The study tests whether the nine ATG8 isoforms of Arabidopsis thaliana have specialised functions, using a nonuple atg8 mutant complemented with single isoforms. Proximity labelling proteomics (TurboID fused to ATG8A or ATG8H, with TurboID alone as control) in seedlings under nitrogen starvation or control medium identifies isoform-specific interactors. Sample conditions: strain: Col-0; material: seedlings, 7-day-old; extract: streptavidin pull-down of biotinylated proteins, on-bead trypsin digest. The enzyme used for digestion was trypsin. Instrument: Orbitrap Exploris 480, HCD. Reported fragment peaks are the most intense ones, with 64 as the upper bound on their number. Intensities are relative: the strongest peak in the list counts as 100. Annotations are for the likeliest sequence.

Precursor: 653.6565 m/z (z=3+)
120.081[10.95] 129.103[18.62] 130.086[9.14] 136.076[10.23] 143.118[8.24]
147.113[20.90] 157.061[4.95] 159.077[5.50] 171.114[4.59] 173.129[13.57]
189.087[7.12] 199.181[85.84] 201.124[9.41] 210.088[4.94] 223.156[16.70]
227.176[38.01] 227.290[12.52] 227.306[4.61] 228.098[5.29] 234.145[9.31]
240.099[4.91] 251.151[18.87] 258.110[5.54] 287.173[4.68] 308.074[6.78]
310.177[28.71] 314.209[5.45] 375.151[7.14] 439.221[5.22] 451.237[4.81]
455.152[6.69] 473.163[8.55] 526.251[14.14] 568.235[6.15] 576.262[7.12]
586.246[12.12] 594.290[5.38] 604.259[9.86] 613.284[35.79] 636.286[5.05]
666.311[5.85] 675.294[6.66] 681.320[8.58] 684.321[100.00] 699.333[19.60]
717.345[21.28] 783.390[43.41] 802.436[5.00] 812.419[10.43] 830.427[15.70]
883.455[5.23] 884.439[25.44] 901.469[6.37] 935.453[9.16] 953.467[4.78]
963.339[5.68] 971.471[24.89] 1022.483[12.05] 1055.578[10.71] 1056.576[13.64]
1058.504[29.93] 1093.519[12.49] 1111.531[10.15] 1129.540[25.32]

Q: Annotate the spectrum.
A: 147.113 is y1 +K, 310.177 is y2 +Y, 439.221 is y3 +E, 526.251 is y4 +S, 613.284 is y5 +S, 684.321 is y6 +A, 783.390 is y7 +V, 884.439 is y8 +T, 971.471 is y9 +S, 1058.504 is y10 +S, 1129.540 is y11 +A, 227.176 is b2 +LL, 314.209 is b3 +S, 717.345 is b8, 830.427 is b9 +I, 901.469 is b10 +A, 129.103 is y1-H2O, 130.086 is y1-NH3, 666.311 is y6-H2O, 953.467 is y9-H2O, 1111.531 is y11-H2O, 699.333 is b8-H2O, 812.419 is b9-H2O, 883.455 is b10-H2O, 199.181 is a2, 802.436 is a9, 143.118 is int. GI-CO, 159.077 is int. AS, 171.114 is int. GI, 173.129 is int. LS-CO, 189.087 is int. ST, 201.124 is int. LS, 375.151 is int. ASSE, 136.076 is imm Y

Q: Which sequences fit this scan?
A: LLSSDGSGIASSTVASSEYK
Confidence in the match: secure, 99%

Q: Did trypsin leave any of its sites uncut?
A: Count: 0.

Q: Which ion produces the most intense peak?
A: m/z 684.321 is assigned as y6, that is, the last 6 residues (ASSEYK), charge 1+.

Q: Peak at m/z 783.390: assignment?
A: It is y7 at m/z 783.390: the last 7 residues (VASSEYK), charge 1+.

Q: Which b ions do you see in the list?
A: b2, b3, b8, b9 and b10.